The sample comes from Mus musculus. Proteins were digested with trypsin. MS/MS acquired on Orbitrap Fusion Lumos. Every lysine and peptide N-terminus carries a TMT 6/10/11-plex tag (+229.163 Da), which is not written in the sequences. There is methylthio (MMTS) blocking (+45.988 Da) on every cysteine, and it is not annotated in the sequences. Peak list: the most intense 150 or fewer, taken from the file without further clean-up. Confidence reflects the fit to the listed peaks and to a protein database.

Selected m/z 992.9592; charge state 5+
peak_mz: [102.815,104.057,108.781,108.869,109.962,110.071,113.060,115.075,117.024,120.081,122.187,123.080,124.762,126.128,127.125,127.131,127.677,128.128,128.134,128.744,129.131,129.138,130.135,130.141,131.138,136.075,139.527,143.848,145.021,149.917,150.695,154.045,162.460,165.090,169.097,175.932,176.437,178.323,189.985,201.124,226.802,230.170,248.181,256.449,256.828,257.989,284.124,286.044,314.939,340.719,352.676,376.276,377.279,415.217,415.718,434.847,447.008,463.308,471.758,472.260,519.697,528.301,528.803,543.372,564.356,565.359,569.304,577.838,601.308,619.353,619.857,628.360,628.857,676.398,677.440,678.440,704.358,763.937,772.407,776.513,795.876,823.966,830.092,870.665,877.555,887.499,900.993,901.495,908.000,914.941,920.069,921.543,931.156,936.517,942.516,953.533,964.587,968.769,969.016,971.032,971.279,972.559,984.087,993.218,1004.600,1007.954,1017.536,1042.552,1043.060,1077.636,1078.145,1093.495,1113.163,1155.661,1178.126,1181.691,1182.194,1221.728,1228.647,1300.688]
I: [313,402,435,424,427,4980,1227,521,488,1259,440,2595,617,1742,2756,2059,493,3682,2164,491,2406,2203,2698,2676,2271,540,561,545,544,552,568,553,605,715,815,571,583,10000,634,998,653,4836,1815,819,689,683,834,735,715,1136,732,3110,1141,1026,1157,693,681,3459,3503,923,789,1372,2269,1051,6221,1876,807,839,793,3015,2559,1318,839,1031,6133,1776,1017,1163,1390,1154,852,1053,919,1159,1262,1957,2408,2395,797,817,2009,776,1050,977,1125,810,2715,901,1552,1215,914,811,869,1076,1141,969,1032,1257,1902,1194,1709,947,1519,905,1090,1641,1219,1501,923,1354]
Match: LLSHCLLVTLASHHPADFTPAVHASLDKFLASVSTVLTSK
P(correct): 50%
Other candidates: LLSHCLLVTLASHHPADFTPAVHASLDKFIASVSTVLTSK, 50%
Assigned peaks for the leading candidate: 110.07 imm H, 120.08 imm F, 126.13 tag reporter, 127.13 tag reporter, 127.13 tag reporter, 128.13 tag reporter, 128.13 tag reporter, 129.13 tag reporter, 129.14 tag reporter, 130.14 tag reporter, 130.14 tag reporter, 131.14 tag reporter, 169.10 int. PA, 201.12 int. LS, 230.17 tag ion, 284.12 int. PAD, 340.72 b4++, 376.28 y1, 377.28 y1 isotope, 415.22 b5++, 463.31 y2, 471.76 b6++, 472.26 b6++ isotope, 528.30 b7++, 543.37 b3, 564.36 y3, 565.36 y3 isotope, 577.84 b8++, 619.35 b9-H2O++, 619.86 b9-H2O++ isotope, 628.36 b9++, 628.86 b9++ isotope, 677.44 y4, 678.44 y4 isotope, 763.94 b12++, 776.51 y5, 877.56 y6, 900.99 b14++, 901.50 b14++ isotope, 920.07 y13++, 942.52 b6, 964.59 y7, 1042.55 b17++, 1043.06 b17++ isotope, 1077.64 y16++, 1078.15 y16++ isotope, 1113.16 y17++, 1181.69 y18++, 1182.19 y18++ isotope, 1221.73 y10